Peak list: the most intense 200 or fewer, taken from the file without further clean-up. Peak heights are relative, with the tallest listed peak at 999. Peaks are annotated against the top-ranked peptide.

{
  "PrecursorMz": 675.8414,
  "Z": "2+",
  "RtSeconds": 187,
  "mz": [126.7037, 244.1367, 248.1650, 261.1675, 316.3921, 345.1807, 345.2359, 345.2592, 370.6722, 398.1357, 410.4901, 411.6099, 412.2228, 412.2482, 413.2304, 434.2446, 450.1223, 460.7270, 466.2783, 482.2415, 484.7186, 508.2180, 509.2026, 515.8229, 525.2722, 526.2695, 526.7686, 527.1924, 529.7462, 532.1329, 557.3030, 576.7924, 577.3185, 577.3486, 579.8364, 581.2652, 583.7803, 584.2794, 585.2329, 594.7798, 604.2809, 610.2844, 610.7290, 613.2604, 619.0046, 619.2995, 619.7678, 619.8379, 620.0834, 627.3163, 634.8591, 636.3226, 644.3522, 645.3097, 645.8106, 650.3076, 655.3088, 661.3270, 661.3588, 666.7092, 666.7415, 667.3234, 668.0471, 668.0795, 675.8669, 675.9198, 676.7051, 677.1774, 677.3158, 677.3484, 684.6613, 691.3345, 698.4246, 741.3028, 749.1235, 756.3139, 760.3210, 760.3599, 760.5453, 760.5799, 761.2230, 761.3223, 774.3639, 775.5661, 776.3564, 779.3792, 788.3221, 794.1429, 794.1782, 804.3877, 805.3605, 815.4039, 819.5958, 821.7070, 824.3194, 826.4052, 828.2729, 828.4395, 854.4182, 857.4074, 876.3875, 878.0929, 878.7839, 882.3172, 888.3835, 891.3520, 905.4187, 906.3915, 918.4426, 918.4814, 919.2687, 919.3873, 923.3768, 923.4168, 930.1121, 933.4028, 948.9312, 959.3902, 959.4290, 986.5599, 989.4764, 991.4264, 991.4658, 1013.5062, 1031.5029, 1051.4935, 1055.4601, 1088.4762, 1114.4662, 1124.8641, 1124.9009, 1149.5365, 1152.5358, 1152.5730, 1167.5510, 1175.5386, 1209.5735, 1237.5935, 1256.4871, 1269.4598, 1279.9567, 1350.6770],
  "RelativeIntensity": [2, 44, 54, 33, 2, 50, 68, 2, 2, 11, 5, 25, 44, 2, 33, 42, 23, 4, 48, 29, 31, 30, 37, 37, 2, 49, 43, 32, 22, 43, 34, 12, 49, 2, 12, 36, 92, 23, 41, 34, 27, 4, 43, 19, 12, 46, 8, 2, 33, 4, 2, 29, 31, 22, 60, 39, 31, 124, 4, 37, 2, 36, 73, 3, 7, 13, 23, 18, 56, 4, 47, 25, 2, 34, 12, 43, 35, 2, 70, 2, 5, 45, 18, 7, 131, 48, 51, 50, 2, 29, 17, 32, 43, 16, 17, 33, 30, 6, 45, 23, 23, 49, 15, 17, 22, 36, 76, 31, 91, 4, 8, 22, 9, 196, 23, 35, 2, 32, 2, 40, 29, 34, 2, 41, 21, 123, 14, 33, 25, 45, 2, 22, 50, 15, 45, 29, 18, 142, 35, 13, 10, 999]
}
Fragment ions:
1350.6770	parent
923.4168	y8
1237.5935	y11
776.3564	y7
661.3270	y6
583.7803	y10^2
918.4426	b8
905.4187	y8-18
248.1650	y2
345.1807	y3-17
526.2695	y9^2
619.2995	y11^2
526.7686	y9^2 isotope
667.3234	parent-17^2
557.3030	b5-18
906.3915	y8-17
804.3877	b7
989.4764	b9
584.2794	y10^2 isotope
1149.5365	y10-17
610.2844	y11-18^2
Possible peptides:
1. IADKFDNNANTK [99%]
Modified residues: none
Molecular formula: C57H91N17O21
Monoisotopic mass: 1349.6575 Da
Precursor mass error: +7.9 ppm
Bond coverage: 10 of 11
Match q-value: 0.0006
From protein: Phosphoglycerate kinase (PGK, A0A122I5U5)
Location: 287-298
Species: Plasmodium berghei
Neutral mass: 1349.668 Da

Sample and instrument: Protein cleavage by trypsin.